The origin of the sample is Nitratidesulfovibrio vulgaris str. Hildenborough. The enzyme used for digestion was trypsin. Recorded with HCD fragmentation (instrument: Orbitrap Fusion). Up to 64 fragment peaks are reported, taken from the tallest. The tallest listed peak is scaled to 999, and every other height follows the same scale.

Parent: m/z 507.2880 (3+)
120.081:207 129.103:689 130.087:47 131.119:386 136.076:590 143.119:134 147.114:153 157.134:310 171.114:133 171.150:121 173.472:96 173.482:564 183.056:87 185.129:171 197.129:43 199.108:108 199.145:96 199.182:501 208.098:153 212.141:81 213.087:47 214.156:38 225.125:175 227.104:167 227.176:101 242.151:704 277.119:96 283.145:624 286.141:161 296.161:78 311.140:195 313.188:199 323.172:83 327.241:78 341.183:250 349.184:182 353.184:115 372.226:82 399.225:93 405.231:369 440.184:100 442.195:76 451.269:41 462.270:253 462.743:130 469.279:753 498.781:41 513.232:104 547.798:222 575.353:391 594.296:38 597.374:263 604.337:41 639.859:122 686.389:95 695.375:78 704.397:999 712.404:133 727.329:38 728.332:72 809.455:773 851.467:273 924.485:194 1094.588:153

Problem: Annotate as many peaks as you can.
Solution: [(147.114, "y1 +K"), (372.226, "y3 +PQ"), (469.279, "y4 +P"), (597.374, "y5 +K"), (712.404, "y6 +D"), (809.455, "y7 +P"), (405.231, "y7++"), (924.485, "y8 +D"), (462.743, "y8++"), (1094.588, "y10 +GL"), (547.798, "y10++"), (604.337, "y11++ +L"), (639.859, "y12++ +A"), (242.151, "b2 +LQ"), (313.188, "b3 +A"), (129.103, "y1-H2O"), (130.087, "y1-NH3"), (451.269, "y4-H2O"), (695.375, "y6-NH3"), (225.125, "b2-NH3"), (296.161, "b3-NH3"), (214.156, "a2"), (286.141, "internal GLD"), (323.172, "internal PPQ"), (341.183, "internal PDK"), (399.225, "internal LGLD")]

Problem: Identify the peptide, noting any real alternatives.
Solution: LQALGLDPDKPPQK [near certain]
Further peaks fit a co-eluting peptide: YFELISSR [z=2] - b2 311.140, y3 349.184, b3 440.184, y4 462.270, y5 575.353, y6 704.397, y7 851.467